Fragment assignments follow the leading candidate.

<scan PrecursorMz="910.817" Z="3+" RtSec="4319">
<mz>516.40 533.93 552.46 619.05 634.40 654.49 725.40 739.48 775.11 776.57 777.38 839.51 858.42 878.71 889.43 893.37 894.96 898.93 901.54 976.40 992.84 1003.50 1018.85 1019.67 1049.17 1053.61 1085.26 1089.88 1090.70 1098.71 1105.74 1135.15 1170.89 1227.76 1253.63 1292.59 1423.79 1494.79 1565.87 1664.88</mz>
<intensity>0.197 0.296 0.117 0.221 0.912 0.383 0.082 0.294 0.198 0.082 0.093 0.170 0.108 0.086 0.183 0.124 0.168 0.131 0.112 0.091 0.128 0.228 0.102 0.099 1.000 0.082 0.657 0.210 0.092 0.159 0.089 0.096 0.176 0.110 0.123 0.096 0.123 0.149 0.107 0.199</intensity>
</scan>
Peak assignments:
1049.17  b17++
634.40  y6+
1085.26  y18++
654.49  y10++
533.93  y7++
739.48  y12++
1003.50  y17++
1664.88  b16+
839.51  y14++
1494.79  b14+
1423.79  b13+
1253.63  b11+
1227.76  y21++
1565.87  b15+
1292.59  b12-H2O+
725.40  b6+
1053.61  b9+
Possible peptides: {"IYDAVYEAQEAGIAAVK[+304.2071]PGAAYR": 0.99}
Elemental formula: C118[13C]7H193N29[15N]2O37 | Monoisotopic mass: 2729.4349 Da | Matched intensity: 62% | Backbone bonds with an ion: 10 of 22 | Protein match: Xaa-Pro aminopeptidase (DEJ46_19355, A0A5P2ATS3) | Taxon: Streptomyces venezuelae | Residues the ladder does not order: I1-Y2, D3-V5, E7-Q9, E10-A11, G12-I13, P18-R23

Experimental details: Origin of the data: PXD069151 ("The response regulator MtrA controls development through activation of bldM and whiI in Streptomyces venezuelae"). The biological material was derived from Streptomyces venezuelae. Conditions of this sample: strain: NRRL B-65442; material: mycelium from agar colonies; time: 5 days; mixed channels: wild type and mtrA deletion, each on MYM agar and R2YE agar; genome: NZ_CP018074.1. Enzymatic digestion was performed using trypsin. Note that the data were acquired on Orbitrap Eclipse with CID fragmentation. Fragment m/z values are accurate only to about 0.5.